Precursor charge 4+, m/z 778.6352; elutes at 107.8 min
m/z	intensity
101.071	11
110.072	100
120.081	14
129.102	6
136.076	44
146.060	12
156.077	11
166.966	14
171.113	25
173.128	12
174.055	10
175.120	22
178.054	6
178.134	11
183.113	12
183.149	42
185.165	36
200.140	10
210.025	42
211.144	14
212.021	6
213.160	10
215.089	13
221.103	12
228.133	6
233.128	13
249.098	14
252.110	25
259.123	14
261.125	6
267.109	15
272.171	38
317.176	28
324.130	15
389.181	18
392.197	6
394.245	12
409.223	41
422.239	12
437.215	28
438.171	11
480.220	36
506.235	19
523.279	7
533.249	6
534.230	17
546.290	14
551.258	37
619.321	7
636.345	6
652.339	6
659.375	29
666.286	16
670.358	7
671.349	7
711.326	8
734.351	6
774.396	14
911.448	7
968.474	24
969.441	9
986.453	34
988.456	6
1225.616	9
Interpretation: [Dimethyl]-TPPAGVFYQGWSATPIANGSLGHDIHHPR
Reliability: possible, 40%
Observed mass: 3110.512 Da
Peak identities:
| m/z | ion |
|---|---|
| 101.071 | immonium Q |
| 110.072 | immonium H |
| 120.081 | immonium F |
| 136.076 | immonium Y |
| 175.120 | y(1) |
| 228.133 | internal AGV |
| 272.171 | y(2) |
| 392.197 | y(3)-NH3 |
| 409.223 | y(3) |
| 422.239 | internal PPAGV |
| 546.290 | y(4) |
| 659.375 | y(5) |
| 774.396 | y(6) |
| 911.448 | y(7) |
| 968.474 | y(8) |
| 1225.616 | y(11) |

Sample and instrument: Digested with trypsin. These spectra were measured on Q Exactive HF.